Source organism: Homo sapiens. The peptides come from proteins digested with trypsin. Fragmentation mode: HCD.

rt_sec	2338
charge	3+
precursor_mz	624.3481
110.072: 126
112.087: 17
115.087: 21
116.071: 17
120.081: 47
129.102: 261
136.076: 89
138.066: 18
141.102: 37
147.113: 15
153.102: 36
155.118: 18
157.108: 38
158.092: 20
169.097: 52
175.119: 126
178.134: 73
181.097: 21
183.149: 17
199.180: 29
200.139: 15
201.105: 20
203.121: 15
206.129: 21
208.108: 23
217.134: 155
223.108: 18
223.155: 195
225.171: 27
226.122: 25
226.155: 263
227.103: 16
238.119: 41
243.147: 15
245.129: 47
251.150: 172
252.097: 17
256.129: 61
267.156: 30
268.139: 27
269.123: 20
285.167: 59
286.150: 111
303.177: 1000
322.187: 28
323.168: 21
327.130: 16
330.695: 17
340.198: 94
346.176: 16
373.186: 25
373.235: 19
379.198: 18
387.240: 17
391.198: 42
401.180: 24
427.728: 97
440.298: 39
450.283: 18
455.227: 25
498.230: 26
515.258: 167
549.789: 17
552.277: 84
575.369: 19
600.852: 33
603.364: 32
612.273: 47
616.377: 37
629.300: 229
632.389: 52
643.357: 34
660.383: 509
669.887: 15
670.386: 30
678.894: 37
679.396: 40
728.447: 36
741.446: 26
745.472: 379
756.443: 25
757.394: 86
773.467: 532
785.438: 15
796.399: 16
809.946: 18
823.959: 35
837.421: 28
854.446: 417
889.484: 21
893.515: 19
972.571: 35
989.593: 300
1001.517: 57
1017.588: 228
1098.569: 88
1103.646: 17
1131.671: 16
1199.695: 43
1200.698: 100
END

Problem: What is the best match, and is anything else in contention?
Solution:
#1 RIIGYGLPFPKNPDQR [confident]

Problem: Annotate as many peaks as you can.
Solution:
303.177  y(2)
773.467  b(7)
660.383  b(6)
854.446  y(7)
745.472  a(7)
989.593  a(9)
226.155  internal-PK
629.300  y(5)
1017.588  b(9)
515.258  y(4)
217.134  internal-PF-CO
175.119  y(1)
286.150  y(2)-NH3
427.728  y(7)^2
340.198  internal-PKN
136.076  immonium Y
1098.569  y(9)
757.394  y(6)
552.277  internal-PKNPD
285.167  y(2)-H2O
1001.517  y(8)
632.389  a(6)
120.081  immonium F
612.273  y(5)-NH3
245.129  internal-PF
391.198  internal-IGYG
679.396  b(12)^2 iso1
440.298  b(4)
157.108  y(1)-H2O
678.894  b(12)^2
643.357  b(6)-NH3
603.364  b(5)
670.386  b(12)-NH3^2
837.421  y(7)-NH3
498.230  y(4)-NH3
455.227  internal-KNPD
756.443  b(7)-NH3
401.180  y(3)-NH3
158.092  y(1)-NH3
575.369  a(5)
379.198  y(6)^2
387.240  b(7)^2
549.789  y(9)^2
112.087  immonium R-NH3
330.695  b(6)^2
327.130  internal-NPD
243.147  internal-KN
669.887  b(12)-H2O^2